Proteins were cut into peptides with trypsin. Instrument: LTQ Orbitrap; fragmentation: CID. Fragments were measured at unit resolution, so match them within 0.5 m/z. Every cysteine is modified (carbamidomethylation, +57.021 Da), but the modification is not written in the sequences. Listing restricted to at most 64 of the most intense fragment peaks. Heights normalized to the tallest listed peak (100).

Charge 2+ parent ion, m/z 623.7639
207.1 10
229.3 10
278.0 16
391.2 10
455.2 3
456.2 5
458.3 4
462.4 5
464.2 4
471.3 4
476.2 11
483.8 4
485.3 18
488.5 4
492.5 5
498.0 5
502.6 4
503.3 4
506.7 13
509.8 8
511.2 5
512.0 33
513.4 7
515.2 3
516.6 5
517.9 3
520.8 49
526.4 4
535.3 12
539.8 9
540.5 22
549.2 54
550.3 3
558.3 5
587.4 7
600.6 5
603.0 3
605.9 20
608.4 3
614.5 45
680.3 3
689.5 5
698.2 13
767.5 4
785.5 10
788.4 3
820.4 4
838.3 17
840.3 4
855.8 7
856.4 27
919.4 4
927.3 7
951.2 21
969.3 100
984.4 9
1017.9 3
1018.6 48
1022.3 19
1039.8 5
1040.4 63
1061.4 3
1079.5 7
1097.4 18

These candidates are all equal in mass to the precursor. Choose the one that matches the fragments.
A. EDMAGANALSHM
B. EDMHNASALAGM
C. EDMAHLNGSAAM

B, which is EDMHNASALAGM.

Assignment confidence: almost certain
Interpreted peaks:
ion	m/z
y2	207.1
y3	278.0
y4	391.2
b9++	485.3
b10++	520.8
y6	549.2
y6 isotope	550.3
p-H2O++	614.5
b6-H2O	680.3
b6	698.2
b8-H2O	838.3
b8	856.4
b9	969.3
y10-H2O	984.4
b10-H2O	1022.3
b10	1040.4
b11-H2O	1079.5
b11	1097.4